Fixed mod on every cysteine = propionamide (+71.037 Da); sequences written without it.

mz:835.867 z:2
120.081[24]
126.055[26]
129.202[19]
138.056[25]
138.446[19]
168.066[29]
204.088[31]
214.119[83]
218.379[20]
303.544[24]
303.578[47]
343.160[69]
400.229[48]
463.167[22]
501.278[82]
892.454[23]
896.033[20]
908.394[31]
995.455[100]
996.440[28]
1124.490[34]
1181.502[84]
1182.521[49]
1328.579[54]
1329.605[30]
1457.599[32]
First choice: VNEFGESYEDTPQR
Chance of being right: 0.99
PTMs: none | Explained intensity: 61% | Protein match: Lipid scramblase CLPTM1L (CLPTM1L, A2VE61) | Position in protein: 520-533 | Measured neutral mass: 1669.719 Da | Order taken from the database: V1-N2, Y8-D10, P12-R14
Fragment ions:
y3: 400.229
y4: 501.278
y7: 908.394
y8: 995.455
y9: 1124.490
y10: 1181.502
y11: 1328.579
y12: 1457.599
b2: 214.119
b3: 343.160
immonium F: 120.081

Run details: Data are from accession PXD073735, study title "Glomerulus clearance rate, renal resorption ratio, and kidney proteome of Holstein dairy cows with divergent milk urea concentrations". Species: Bos taurus. Sample conditions: strain: German Holstein; material: kidney cortex and medulla; medium: total mixed ration, 15% crude protein. The protein sample was treated with trypsin for digestion. Tandem mass spectra were obtained on Q Exactive HF.